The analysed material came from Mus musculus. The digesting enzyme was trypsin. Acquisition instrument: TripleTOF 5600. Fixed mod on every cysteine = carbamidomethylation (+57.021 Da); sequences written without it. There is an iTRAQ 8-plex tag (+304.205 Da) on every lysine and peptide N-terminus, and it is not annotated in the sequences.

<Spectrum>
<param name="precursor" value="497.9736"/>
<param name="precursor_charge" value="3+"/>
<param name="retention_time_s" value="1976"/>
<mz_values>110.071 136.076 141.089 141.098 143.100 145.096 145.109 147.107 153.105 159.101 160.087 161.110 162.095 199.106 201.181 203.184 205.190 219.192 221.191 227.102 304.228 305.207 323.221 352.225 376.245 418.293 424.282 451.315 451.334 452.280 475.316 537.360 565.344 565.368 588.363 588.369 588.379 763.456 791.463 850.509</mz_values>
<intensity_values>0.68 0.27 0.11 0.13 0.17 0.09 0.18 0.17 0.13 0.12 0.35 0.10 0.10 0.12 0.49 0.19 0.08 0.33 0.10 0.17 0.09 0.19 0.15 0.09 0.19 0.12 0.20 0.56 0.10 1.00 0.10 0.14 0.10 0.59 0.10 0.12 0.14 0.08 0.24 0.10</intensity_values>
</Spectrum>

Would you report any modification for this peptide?
No.

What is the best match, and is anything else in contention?
FLPELHK
Confidence in the match: very high, 98%

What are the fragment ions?
110.071 is H immonium, 227.102 is internal-PE, 424.282 is a1, 451.315 is y1, 452.280 is b1, 565.368 is b2, 588.379 is y2, 791.463 is b4

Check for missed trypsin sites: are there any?
Count: 0.

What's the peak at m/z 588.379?
What appears at m/z 588.379 is y2, namely the last 2 residues (HK), charge 1+.

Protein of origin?
Long-chain fatty acid transport protein 4 (Slc27a4, Q91VE0), residues 584 to 590.